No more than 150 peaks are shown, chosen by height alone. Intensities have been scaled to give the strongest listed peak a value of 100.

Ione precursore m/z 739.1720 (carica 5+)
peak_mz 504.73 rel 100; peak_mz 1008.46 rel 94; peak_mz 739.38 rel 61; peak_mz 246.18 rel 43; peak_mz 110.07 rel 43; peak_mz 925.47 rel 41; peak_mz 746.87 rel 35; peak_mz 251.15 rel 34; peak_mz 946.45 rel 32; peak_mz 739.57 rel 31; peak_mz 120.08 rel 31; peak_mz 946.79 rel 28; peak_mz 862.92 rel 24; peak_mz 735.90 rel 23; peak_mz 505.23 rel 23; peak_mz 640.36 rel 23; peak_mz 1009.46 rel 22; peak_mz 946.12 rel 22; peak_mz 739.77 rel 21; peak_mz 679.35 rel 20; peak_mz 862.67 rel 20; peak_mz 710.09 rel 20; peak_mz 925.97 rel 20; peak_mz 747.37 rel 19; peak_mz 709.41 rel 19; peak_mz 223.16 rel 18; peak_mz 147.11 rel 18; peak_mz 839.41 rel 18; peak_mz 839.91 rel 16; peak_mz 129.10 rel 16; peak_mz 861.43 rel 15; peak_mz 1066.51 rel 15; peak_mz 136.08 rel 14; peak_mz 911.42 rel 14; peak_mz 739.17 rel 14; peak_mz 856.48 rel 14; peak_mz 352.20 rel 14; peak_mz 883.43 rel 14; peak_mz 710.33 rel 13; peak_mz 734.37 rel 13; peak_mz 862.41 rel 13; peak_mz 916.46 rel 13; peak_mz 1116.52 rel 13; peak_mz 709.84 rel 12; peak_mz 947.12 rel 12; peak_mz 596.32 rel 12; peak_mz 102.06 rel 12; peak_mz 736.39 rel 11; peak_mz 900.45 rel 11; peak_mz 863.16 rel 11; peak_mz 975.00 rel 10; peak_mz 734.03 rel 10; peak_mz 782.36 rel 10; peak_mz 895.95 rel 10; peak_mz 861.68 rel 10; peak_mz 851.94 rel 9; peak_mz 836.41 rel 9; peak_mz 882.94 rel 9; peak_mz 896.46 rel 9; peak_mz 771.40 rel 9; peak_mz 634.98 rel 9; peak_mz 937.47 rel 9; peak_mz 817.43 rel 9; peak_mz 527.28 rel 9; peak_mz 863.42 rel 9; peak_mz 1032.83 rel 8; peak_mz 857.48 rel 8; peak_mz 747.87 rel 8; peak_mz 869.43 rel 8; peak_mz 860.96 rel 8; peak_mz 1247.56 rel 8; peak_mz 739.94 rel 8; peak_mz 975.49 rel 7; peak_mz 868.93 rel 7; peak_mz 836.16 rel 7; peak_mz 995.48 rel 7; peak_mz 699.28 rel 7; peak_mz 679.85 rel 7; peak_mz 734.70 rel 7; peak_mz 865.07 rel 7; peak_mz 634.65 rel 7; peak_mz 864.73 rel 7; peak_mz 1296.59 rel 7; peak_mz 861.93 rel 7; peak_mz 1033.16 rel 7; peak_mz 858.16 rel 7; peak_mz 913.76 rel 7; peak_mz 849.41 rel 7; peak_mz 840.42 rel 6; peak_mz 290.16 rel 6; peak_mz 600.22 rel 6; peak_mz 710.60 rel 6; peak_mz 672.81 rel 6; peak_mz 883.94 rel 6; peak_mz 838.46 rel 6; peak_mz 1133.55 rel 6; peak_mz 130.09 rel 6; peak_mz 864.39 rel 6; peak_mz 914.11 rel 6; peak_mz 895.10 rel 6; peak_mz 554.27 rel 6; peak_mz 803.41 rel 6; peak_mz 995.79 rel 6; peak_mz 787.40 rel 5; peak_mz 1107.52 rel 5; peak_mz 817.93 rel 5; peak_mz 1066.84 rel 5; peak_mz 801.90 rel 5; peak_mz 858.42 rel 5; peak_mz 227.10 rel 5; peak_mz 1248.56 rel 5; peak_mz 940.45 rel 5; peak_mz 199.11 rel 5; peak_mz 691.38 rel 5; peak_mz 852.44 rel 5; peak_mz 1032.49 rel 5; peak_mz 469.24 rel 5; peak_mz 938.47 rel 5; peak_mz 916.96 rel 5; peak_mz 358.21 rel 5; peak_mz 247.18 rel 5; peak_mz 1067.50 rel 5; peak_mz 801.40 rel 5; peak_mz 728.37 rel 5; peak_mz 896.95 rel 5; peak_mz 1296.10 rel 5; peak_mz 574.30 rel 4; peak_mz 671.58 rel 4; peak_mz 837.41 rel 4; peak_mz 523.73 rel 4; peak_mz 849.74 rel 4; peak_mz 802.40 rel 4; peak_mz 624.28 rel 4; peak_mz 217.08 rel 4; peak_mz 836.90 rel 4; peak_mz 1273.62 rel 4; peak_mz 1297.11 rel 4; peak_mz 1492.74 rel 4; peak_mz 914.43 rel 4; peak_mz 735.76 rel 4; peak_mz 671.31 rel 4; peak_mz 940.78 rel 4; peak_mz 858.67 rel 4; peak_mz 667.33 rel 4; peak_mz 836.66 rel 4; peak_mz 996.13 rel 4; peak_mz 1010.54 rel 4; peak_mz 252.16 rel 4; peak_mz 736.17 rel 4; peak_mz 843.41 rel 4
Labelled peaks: 102.06 immonium E, 110.07 immonium H, 120.08 immonium F, 129.10 y1-H2O, 130.09 y1-NH3, 136.08 immonium Y, 147.11 y1, 223.16 a2, 246.18 y2, 247.18 y2 13C, 251.15 b2, 252.16 b2 13C, 352.20 b3, 358.21 int. PFL, 469.24 y8 2+, 574.30 b10 2+, 596.32 b5, 634.65 b16 3+, 634.98 b16 3+ 13C, 709.41 b6, 734.03 b19 3+, 734.37 b19 3+ 13C, 734.70 b19 3+ 13C2, 735.76 precursor-NH3 5+, 739.17 precursor 5+, 746.87 y13 2+, 747.37 y13 2+ 13C, 747.87 y13 2+ 13C2, 801.40 b14 2+, 801.90 y14-H2O 2+, 802.40 y14-H2O 2+ 13C, 838.46 b7-H2O, 839.41 y15 2+, 839.91 y15 2+ 13C, 840.42 y15 2+ 13C2, 856.48 b7, 857.48 b7 13C, 882.94 b15 2+, 883.43 b15 2+ 13C, 883.94 b15 2+ 13C2, 895.95 y16 2+, 896.46 y16 2+ 13C, 913.76 y24 3+, 937.47 y8, 938.47 y8 13C, 946.12 y25 3+, 946.45 y25 3+ 13C, 946.79 y25 3+ 13C2, 947.12 y25 3+ 13C3, 1010.54 b9, 1066.51 y9, 1492.74 y13
Best match: HLTPFLFPGHSYGFYHLGQPETVEGFTRDDVK - almost certain, 99%
Formula: C173H243N43O48
Theoretical neutral mass: 3690.7896 Da
Protein: Peptidase, M16 family (DVU_1430, Q72C54)
Taxon: Nitratidesulfovibrio vulgaris
Neutral mass: 3690.824 Da
Residues whose order the peaks leave open: H1-L2, P4-F5, S11-F14, G18-Q19, P20-V23, G25-D30
Likely interfering peptide: RAPMAIMESEKIIYSEVPEDEEVYK [z=4] - 527.28 b5, 640.36 b6, 667.33 y5, 771.40 b7, 782.36 y6, 900.45 b8, 1008.46 y8, 1116.52 b10

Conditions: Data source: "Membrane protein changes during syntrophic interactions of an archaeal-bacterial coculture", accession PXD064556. Species listed for the study: Nitratidesulfovibrio vulgaris str. Hildenborough and Methanococcus maripaludis S2. Peptides were generated by digestion with trypsin. The mass spectrometer used was Orbitrap Exploris 480, with HCD as the fragmentation method.